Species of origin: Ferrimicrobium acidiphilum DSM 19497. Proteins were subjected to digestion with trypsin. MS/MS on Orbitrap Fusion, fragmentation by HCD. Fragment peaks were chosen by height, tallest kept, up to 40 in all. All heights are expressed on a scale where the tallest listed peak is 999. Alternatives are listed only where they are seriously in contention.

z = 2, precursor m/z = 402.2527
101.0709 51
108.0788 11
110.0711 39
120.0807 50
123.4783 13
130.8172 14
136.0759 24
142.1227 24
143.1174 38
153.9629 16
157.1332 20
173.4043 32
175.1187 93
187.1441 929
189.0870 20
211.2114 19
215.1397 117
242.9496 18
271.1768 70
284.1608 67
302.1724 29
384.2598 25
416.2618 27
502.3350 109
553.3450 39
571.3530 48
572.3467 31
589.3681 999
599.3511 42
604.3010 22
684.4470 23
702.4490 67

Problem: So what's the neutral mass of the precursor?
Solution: 802.491 Da, which is the difference m/z − 1.00728 multiplied by 2.

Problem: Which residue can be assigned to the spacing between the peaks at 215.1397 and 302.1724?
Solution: The interval measures 87.0327 and matches serine (S), residue mass 87.0320.

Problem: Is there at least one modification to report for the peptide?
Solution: No, there is none to report.

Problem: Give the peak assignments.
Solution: 175.1187 y(1), 502.3350 y(4), 589.3681 y(5), 702.4490 y(6), 215.1397 b(2), 302.1724 b(3), 271.1768 y(2)-NH3, 384.2598 y(3)-NH3, 571.3530 y(5)-H2O, 572.3467 y(5)-NH3, 684.4470 y(6)-H2O, 284.1608 b(3)-H2O, 187.1441 a(2), 189.0870 int ST

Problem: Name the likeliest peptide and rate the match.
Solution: TLSTLLR [probable]; TLSTLIR [unlikely]
The sequence fits with Ile and with Leu.

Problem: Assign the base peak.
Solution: Peak m/z 589.3681 -> y(5): the last 5 residues (STLLR), charge 1+.

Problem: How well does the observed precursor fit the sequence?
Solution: Theoretical m/z 402.2529; mass error -0.5 ppm.

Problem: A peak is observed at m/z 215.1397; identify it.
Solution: The signal at m/z 215.1397 is annotated b(2): the first 2 residues (TL), charge 1+.